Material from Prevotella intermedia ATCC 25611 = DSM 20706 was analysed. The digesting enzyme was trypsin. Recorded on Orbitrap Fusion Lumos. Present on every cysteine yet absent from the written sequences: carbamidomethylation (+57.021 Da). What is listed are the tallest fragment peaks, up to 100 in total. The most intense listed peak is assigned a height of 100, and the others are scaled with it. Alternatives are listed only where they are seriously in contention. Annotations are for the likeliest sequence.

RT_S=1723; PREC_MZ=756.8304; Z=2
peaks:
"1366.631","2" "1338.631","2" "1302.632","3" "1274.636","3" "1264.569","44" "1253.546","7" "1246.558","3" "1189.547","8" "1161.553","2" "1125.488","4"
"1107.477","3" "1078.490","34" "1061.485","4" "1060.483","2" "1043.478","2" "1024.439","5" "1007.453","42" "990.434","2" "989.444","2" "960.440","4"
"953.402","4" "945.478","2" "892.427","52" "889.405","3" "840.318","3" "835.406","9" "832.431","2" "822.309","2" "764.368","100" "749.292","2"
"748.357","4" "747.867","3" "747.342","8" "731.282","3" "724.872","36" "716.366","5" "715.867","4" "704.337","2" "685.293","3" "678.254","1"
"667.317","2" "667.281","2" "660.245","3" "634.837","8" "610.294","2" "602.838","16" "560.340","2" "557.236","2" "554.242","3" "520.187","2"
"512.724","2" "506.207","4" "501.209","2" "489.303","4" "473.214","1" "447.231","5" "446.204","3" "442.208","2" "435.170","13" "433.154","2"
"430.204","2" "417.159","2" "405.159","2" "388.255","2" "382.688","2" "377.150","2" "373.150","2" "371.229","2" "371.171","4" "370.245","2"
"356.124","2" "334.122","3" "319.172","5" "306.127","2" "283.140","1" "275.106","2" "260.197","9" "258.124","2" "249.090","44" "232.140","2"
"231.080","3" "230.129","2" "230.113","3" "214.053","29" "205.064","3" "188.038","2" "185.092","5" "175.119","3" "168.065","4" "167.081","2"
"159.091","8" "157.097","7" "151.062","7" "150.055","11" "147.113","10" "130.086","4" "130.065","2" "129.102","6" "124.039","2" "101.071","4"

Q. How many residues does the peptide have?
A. Peptide length = 14 residues.

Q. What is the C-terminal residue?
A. It is arginine (R).

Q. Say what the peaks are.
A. 175.12 [y(1) +R] | 232.14 [y(2) +G] | 319.17 [y(3) +S] | 447.23 [y(4) +Q] | 610.29 [y(5) +Y] | 667.32 [y(6) +G] | 764.37 [y(7) +P] | 382.69 [y(7)++] | 835.41 [y(8) +A] | 892.43 [y(9) +G] | 1007.45 [y(10) +D] | 1078.49 [y(11) +A] | 1264.57 [y(12) +W] | 249.09 [b(2) +TM[Oxidation]] | 435.17 [b(3) +W] | 506.21 [b(4) +A] | 678.25 [b(6) +DG] | 749.29 [b(7) +A] | 430.20 [y(4)-NH3] | 747.34 [y(7)-NH3] | 989.44 [y(10)-H2O] | 990.43 [y(10)-NH3] | 1060.48 [y(11)-H2O] | 1246.56 [y(12)-H2O] | 185.09 [b(2)-CH4SO] | 231.08 [b(2)-H2O] | 371.17 [b(3)-CH4SO] | 417.16 [b(3)-H2O] | 442.21 [b(4)-CH4SO] | 557.24 [b(5)-CH4SO] | 660.25 [b(6)-H2O] | 685.29 [b(7)-CH4SO] | 731.28 [b(7)-H2O] | 230.13 [int(WA-CO)] | 258.12 [int(WA)] | 283.14 [int(GAPG)] | 306.13 [int(M[Oxidation]W-CO)] | 334.12 [int(M[Oxidation]W)] | 373.15 [int(WAD)] | 405.16 [int(M[Oxidation]WA)] | 446.20 [int(PGYQ)] | 520.19 [int(M[Oxidation]WAD)] | 101.07 [Imm-Q] | 159.09 [Imm-W]

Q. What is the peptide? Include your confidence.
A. TM[Oxidation]WADGAPGYQSGR
Reliability: near certain, 99%
Probably co-isolated: EDM[Oxidation]REYLATQIK, 2+, precursor 756.87. Ions: 147.11 [y(1)] | 260.20 [y(2)] | 388.26 [y(3)] | 489.30 [y(4)] | 560.34 [y(5)] | 840.32 [b(6)] | 953.40 [b(7)] | 1024.44 [b(8)] | 1125.49 [b(9)] | 1253.55 [b(10)] | 1366.63 [b(11)]